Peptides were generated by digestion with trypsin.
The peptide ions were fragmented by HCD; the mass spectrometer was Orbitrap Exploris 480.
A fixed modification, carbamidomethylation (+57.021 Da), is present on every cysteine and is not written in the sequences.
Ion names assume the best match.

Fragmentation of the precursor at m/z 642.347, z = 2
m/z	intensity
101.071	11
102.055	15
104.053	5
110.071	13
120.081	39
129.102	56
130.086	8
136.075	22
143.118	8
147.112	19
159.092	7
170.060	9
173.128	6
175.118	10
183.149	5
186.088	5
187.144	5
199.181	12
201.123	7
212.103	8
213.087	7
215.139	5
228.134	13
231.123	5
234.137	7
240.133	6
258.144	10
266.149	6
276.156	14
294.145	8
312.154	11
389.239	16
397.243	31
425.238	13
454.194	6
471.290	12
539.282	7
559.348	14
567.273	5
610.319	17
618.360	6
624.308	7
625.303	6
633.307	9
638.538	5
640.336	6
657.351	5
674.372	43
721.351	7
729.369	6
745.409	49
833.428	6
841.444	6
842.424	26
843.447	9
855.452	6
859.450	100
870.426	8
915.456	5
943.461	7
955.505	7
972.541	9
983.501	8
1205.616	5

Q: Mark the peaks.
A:
- 147.112: y1+
- 276.156: y2+
- 389.239: y3+
- 559.348: y5+
- 674.372: y6+
- 745.409: y7+
- 859.450: y8+
- 972.541: y9+
- 312.154: b3+
- 425.238: b4+
- 539.282: b5+
- 610.319: b6+
- 129.102: y1-H2O+
- 130.086: y1-NH3+
- 258.144: y2-H2O+
- 657.351: y6-NH3+
- 841.444: y8-H2O+
- 842.424: y8-NH3+
- 955.505: y9-NH3+
- 294.145: b3-H2O+
- 397.243: a4+
- 173.128: internal-SL-CO
- 186.088: internal-NA
- 201.123: internal-SL
- 228.134: internal-IN
- 101.071: imm Q
- 102.055: imm E

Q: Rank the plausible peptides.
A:
1. (-17.03)-QSLINADGIIEK (0.99)

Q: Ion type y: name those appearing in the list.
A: y1, y2, y3, y5, y6, y7, y8 and y9.